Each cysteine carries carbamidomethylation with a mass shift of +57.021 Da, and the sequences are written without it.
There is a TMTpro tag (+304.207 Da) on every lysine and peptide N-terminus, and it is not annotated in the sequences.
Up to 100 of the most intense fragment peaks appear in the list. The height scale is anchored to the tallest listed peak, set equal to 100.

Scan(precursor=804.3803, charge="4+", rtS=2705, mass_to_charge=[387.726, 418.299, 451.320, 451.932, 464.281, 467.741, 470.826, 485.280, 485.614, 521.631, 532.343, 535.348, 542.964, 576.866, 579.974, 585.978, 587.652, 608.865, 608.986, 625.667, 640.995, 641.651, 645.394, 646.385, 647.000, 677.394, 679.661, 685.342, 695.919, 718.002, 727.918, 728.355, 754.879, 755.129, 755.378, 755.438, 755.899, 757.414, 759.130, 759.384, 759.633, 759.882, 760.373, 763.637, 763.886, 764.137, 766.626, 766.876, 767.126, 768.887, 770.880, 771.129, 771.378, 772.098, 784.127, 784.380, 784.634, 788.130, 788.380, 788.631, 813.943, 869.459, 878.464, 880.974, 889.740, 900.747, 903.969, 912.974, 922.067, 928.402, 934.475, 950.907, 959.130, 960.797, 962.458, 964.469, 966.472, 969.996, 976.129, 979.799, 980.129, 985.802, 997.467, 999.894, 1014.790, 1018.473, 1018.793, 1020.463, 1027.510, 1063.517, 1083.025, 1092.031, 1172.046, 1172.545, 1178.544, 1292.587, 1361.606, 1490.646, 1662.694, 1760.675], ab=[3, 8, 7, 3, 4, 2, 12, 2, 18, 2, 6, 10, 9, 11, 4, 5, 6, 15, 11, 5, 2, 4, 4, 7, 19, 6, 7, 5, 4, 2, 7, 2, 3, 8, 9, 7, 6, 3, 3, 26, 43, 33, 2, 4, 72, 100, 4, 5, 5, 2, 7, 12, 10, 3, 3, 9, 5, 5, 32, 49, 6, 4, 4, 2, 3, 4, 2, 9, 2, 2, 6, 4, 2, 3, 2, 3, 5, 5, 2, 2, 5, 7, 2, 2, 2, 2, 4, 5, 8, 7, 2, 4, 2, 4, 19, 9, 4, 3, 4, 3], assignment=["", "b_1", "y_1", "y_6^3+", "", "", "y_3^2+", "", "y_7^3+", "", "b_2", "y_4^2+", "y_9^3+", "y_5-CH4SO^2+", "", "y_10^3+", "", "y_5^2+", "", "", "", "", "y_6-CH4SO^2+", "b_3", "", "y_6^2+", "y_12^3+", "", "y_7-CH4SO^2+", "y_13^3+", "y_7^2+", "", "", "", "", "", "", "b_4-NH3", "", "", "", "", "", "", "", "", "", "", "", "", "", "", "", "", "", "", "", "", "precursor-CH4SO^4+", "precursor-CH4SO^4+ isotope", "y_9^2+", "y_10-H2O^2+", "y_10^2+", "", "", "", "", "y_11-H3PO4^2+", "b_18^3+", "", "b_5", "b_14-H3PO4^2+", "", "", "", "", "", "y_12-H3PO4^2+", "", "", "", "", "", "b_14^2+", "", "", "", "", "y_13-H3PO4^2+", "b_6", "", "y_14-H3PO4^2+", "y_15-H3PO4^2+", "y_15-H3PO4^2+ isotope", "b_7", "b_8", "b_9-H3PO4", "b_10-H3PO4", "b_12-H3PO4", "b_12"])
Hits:
  INNQCEDNS[Phospho]EGDTHM[Oxidation]EGKK, probability 0.99
PTMs: phosphorylation on S9 and oxidation on M15
Elemental formula: C109[13C]21H212N31[15N]6O50PS2
Calculated monoisotopic mass: 3213.4889 Da
Intensity explained: 39%
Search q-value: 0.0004
Observed mass: 3213.492 Da

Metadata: The sample derives from Plasmodium falciparum 3D7. Sample details: strain: 3D7; material: schizonts; treatment: compound 2 for 2 h then washout for 15 min; extract: phosphopeptides (SMOAC TiO2 and Fe-NTA), high pH reversed-phase fraction; tmt mix: PKG-GFP control, pkg T695A and pkg T695E lines (rapamycin treated), 3 biological x 2 technical replicates; fraction: 4. Digested with trypsin. Tandem mass spectra were obtained on Orbitrap Eclipse by means of CID fragmentation.